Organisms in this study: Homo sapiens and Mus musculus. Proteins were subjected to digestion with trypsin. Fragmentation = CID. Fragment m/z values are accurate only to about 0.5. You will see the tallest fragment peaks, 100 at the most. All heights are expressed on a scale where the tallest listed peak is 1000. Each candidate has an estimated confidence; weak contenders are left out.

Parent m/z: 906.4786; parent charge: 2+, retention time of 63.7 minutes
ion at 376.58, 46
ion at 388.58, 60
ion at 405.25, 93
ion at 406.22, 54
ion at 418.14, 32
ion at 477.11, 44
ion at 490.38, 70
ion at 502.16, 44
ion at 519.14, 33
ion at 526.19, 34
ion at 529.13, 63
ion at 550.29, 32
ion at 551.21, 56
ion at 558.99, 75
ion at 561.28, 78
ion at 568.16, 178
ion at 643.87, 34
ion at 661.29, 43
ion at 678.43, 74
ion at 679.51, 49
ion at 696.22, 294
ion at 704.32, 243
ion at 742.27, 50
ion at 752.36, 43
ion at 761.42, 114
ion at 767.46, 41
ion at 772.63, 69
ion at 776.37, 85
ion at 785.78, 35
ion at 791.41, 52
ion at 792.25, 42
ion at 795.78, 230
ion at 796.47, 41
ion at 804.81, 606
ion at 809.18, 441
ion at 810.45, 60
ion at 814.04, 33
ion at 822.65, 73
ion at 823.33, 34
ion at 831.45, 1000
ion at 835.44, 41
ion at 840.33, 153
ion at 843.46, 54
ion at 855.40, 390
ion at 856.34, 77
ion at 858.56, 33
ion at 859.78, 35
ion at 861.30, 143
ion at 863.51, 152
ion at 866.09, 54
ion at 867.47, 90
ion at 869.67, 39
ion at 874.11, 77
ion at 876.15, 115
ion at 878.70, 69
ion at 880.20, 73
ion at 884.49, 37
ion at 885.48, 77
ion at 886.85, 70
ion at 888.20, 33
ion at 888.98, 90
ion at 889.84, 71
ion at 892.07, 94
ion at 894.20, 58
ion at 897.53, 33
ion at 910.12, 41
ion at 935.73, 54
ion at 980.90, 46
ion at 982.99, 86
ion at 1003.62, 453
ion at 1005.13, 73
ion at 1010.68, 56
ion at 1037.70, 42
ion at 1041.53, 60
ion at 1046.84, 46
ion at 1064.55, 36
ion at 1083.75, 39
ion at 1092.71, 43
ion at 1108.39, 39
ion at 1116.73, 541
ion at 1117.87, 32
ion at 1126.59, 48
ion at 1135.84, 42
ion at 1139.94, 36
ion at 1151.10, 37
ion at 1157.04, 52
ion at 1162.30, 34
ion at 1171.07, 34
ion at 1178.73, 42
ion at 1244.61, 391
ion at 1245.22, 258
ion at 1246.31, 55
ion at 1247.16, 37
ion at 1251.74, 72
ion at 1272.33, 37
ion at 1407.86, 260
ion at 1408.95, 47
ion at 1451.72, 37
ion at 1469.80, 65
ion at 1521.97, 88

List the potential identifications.
[+229.1629]-LFASQQVLQYNSAN [confident, 99%]

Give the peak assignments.
1116.73 [b8], 1003.62 [b7], 809.18 [y7], 1244.61 [b9], 696.22 [y6], 1407.86 [b10], 568.16 [y5], 405.25 [y4], 1521.97 [b11], 776.37 [b5], 561.28 [b3], 1251.74 [y11], 490.38 [b2], 1469.80 [y13], 551.21 [y5-NH3], 791.41 [y7-H2O], 1408.95 [b10 iso1], 1451.72 [y13-H2O], 1117.87 [b8 iso1], 550.29 [y5-H2O]